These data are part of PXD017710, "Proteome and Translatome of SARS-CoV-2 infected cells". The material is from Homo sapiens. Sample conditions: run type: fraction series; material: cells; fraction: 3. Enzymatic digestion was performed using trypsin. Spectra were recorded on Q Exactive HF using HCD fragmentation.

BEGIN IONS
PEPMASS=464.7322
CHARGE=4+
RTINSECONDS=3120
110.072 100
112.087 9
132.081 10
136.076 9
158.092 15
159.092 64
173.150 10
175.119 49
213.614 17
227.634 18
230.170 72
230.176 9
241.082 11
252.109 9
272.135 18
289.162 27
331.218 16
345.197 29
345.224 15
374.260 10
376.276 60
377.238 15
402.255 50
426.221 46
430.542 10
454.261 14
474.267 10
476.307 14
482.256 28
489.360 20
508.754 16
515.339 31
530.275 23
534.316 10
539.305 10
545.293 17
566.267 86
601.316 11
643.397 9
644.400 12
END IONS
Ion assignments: imm. H at 110.072, b7^2 at 566.267, intact tag at 230.170, imm. W at 159.092, y1 at 175.119, y3 at 426.221, y2 at 289.162, y2-NH3 at 272.135, b2 at 545.293, y3^2 at 213.614, b6^2 at 508.754, y1-NH3 at 158.092, y4 at 539.305, internal-HN at 252.109, imm. R-NH3 at 112.087
Candidate peptides:
- (tmt)-WEAERDDWLHNR [confident]
Mods: a TMT 6/10/11-plex tag on the N-terminus; Molecular formula: C79[13C]4H119N24[15N]O24; Calculated mass: 1854.8964 Da; Precursor mass error: +1.8 ppm; Explained intensity: 55%; Bonds covered: 7 of 11; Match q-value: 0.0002; Protein match: CCAAT/enhancer-binding protein zeta (CEBPZ, Q03701); Taxon: Homo sapiens; Observed mass: 1854.900 Da; Order taken from the database: W1-E2, A3-D6